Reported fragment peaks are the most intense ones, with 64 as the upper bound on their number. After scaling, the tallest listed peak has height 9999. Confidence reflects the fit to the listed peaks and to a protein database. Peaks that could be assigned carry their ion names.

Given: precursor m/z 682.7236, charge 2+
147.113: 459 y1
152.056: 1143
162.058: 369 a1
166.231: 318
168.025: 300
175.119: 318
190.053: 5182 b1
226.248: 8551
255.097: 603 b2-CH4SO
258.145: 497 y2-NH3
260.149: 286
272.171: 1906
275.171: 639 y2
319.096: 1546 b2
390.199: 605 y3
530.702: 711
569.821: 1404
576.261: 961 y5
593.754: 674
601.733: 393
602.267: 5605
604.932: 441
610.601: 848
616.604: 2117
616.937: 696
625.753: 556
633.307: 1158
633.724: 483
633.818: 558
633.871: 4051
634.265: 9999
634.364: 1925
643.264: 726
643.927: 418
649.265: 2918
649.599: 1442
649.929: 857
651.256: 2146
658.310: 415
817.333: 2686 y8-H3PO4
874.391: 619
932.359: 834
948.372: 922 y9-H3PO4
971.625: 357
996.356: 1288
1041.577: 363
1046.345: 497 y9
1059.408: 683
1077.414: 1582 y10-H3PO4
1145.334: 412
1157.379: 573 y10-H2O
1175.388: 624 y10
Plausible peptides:
1) (+42.01)-M(+15.99)EMGS(+79.97)DGEDQK [very high, 99%]
Modified residues: acetylation on the N-terminus, oxidation on M1 and phosphorylation on S5; Calculated monoisotopic mass: 1363.4309 Da; Error: +1.3 ppm; Precursor neutral mass: 1363.433 Da; Residues the ladder does not order: M3-D6, G7-E8

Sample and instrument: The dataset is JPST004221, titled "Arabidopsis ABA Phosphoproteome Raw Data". Sample origin: Arabidopsis thaliana. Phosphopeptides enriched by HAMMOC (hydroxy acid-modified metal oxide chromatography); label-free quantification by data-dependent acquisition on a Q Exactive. Digestion protease: trypsin. Fragmentation by HCD; spectra measured on Q Exactive.